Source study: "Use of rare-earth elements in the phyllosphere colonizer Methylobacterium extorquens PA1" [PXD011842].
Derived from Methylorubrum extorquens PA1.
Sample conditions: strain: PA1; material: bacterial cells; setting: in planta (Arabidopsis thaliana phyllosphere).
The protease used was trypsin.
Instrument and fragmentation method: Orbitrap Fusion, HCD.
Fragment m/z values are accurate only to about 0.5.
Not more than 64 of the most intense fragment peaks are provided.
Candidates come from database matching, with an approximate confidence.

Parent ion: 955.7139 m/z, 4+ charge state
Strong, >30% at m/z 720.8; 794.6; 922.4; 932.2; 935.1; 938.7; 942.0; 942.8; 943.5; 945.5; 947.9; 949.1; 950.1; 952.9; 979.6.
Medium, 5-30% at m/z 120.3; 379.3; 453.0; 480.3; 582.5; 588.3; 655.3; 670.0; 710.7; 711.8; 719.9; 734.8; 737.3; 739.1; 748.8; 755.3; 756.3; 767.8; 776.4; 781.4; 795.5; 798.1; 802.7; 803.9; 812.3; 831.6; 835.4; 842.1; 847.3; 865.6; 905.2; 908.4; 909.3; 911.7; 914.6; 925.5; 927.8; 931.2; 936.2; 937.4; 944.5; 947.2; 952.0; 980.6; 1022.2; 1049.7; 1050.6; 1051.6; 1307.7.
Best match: NTYANHAFENFEIAAYESLLTIGEAAGQGGSLTGFR
Probability: 0.90
Formula: C170H251N45O56; Precursor mass error: +2.3 ppm; Intensity explained: 26%; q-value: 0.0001; Neutral mass: 3818.826 Da; Residues the ladder does not order: N1-F11, I13-I22, G23-A25, G30-L32, T33-R36
Peak identities: 120.3 [immonium F] | 379.3 [y3 or b3] | 480.3 [y4] | 655.3 [b11^2] | 719.9 [b12^2] | 737.3 [y7] | 755.3 [b7-NH3] | 776.4 [b13^2 or y8-H2O] | 794.6 [y8] | 795.5 [y8 13C] | 865.6 [y18-H2O^2] | 922.4 [y9] | 979.6 [y10] | 980.6 [y10 13C] | 1050.6 [y11] | 1307.7 [y14]